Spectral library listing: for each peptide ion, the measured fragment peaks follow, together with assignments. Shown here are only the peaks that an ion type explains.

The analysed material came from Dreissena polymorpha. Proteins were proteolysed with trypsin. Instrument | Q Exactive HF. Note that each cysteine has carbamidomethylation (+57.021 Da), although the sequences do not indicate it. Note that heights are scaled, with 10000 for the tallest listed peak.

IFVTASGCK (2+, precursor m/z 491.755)
72.081 (3037) (Imm-V)
74.061 (977) (Imm-T)
84.081 (2822) (Imm-K-NH3)
86.097 (10000) (Imm-L/I)
120.081 (9927) (Imm-F)
129.102 (2971) (y1-H2O)
130.086 (1461) (y1-NH3)
147.113 (1949) (y1)
201.125 (619) (VT internal)
233.164 (3052) (a2)
261.160 (1665) (b2)
307.144 (877) (y2)
364.166 (422) (y3)
451.198 (1215) (y4)
522.234 (1091) (y5)
623.282 (2153) (y6)
722.353 (2233) (y7)
869.416 (695) (y8)
How sure: 99%

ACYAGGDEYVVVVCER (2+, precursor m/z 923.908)
133.043 (494) (Imm-C(cam))
136.076 (6904) (Imm-Y)
175.119 (2913) (y1)
204.081 (2352) (a2)
232.075 (9336) (b2)
235.107 (733) (YA internal)
301.114 (553) (AGGD internal)
304.163 (572) (y2)
395.137 (4170) (b3)
447.167 (728) (y3-NH3)
464.191 (4648) (y3)
466.172 (512) (b4)
563.259 (4250) (y4)
662.330 (5259) (y5)
761.398 (5571) (y6)
860.466 (3750) (y7)
1023.527 (3752) (y8)
1152.580 (3611) (y9)
1267.602 (1852) (y10)
1324.619 (3513) (y11)
1381.640 (10000) (y12)
1452.683 (6343) (y13)
1615.739 (1721) (y14)
1616.730 (2159) (y14 M+1)
How sure: 99%

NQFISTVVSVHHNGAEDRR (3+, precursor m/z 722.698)
175.119 (8491) (y1)
225.098 (686) (b2-H2O)
226.082 (5659) (b2-NH3)
243.109 (10000) (b2)
313.209 (690) (y2-H2O)
331.222 (4551) (y2)
373.151 (1152) (b3-NH3)
390.177 (6060) (b3)
429.227 (783) (y3-NH3)
688.839 (2257) (y12++)
738.371 (941) (y13++)
738.876 (1053) (y13++ M+1)
788.901 (2014) (y14++)
823.414 (754) (y15-H2O++)
823.912 (3064) (y15-NH3++)
832.416 (8662) (y15++)
888.955 (5820) (y16++)
953.981 (1071) (y17-NH3++)
954.469 (986) (y8)
962.498 (7168) (y17++)
How sure: 99%

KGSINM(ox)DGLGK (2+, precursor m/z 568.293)
84.081 (10000) (Imm-K-NH3)
86.097 (1473) (Imm-L/I)
101.108 (775) (a1)
129.102 (7573) (y1-H2O)
130.086 (1440) (y1-NH3)
147.113 (1727) (y1)
169.097 (838) (b2-NH3)
186.124 (1930) (b2)
187.108 (504) (y2-NH3)
204.134 (4868) (y2)
256.129 (397) (b3-NH3)
317.219 (511) (y3)
374.239 (2649) (y4)
386.240 (533) (b4)
489.265 (733) (y5)
536.294 (4417) (parent-CH4SO++)
559.287 (575) (parent-H2O++)
559.782 (595) (parent-NH3++)
572.302 (463) (y6-CH4SO)
636.302 (367) (y6)
686.346 (756) (y7-CH4SO)
698.347 (565) (b7-CH4SO)
750.339 (1025) (y7)
755.364 (394) (b8-CH4SO)
762.344 (484) (b7)
799.426 (394) (y8-CH4SO)
819.367 (836) (b8)
868.449 (641) (b9-CH4SO)
886.462 (602) (y9-CH4SO)
904.449 (428) (a9)
932.458 (671) (b9)
943.484 (2244) (y10-CH4SO)
989.465 (455) (b10)
1007.479 (1212) (y10)
How sure: 99%

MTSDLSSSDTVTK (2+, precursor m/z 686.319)
104.053 (4505) (Imm-M)
129.102 (8900) (y1-H2O)
147.112 (1008) (y1)
201.124 (1684) (LS internal)
205.100 (6788) (a2)
215.084 (1761) (b2-H2O)
233.095 (4957) (b2)
248.160 (3241) (y2)
286.102 (1038) (TSD-H2O internal)
302.118 (772) (b3-H2O)
304.113 (2854) (TSD internal)
347.228 (1000) (y3)
435.154 (1824) (b4)
448.275 (2310) (y4)
737.367 (3874) (y7)
824.398 (10000) (y8)
937.481 (2525) (y9)
1052.507 (1781) (y10)
1139.547 (4832) (y11)
1240.592 (877) (y12)
How sure: 99%